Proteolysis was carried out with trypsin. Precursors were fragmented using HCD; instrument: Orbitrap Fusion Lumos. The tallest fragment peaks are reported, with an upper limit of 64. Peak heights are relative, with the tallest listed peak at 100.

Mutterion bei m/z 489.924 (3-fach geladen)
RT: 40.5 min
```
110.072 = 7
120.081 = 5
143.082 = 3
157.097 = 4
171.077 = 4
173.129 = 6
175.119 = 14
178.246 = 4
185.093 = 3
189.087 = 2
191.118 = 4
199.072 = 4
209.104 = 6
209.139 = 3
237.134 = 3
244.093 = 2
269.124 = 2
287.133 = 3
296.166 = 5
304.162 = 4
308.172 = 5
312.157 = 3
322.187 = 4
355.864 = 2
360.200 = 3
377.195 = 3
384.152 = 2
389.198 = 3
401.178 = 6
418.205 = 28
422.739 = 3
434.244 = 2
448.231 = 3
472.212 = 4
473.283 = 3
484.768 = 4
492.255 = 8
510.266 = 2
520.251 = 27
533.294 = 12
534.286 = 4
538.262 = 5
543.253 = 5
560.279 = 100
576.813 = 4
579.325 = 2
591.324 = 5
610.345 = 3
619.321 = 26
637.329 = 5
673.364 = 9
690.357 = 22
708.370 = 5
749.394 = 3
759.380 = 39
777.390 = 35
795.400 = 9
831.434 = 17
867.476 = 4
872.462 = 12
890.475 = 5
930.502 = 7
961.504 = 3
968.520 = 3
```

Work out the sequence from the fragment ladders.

The precursor is at m/z 489.924, its charge is 3+, and its neutral mass is 1466.750 Da.

y series, C-terminal end first, starting from the mass of water plus a proton (19.018):
y1 175.119: +156.101 = R
y2 304.162: +129.043 = E
y3 418.205: +114.043 = N
y5 560.279: +142.074 = maybe A + A
y6 673.364: +113.085 = L/I
y8 831.434: +158.070 = a mass that would fit A + S, or G + T
y9 930.502: +99.068 = V
Subtract the last y ion from the whole peptide (MH+): 537.26 = an unassigned stretch

b series, read from the N-terminus, starting from a proton (1.007):
b? 538.262: +537.255 = an unassigned stretch
b? 637.329: +99.067 = V
b? 708.370: +71.041 = A
b? 795.400: +87.030 = S

Putting the steps together: [537.255 Da]VASL[142.074 Da]NER. This is not a full sequence. Leu and Ile weigh the same, so both are written L.

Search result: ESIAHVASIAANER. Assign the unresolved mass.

ESIAH weighs 537.255, for the gap of 537.255.
AA weighs 142.074, for the gap of 142.074.
Calculated mass 1466.748 Da; observed 1466.750 Da.

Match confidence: almost certain
Labelled peaks: y1+ = 175.12 | y2+ = 304.16 | y3+ = 418.21 | y5+ = 560.28 | y6+ = 673.36 | y8+ = 831.43 | y9+ = 930.50 | y10++ = 534.29 | b5+ = 538.26 | b6+ = 637.33 | b7+ = 708.37 | b8+ = 795.40 | y2-NH3+ = 287.13 | y3-NH3+ = 401.18 | y4-NH3+ = 472.21 | y5-NH3+ = 543.25 | b2-H2O+ = 199.07 | b3-H2O+ = 312.16 | b5-H2O+ = 520.25 | b6-H2O+ = 619.32 | b7-H2O+ = 690.36 | b8-H2O+ = 777.39 | b8-H2O++ = 389.20 | b9-H2O+ = 890.48 | b10-H2O+ = 961.50 | a2+ = 189.09 | a5+ = 510.27 | internal AA = 143.08 | internal AH = 209.10 | internal HV-CO = 209.14 | internal HV = 237.13 | internal NE = 244.09 | internal AHV = 308.17 | internal IAH = 322.19 | Imm-H = 110.07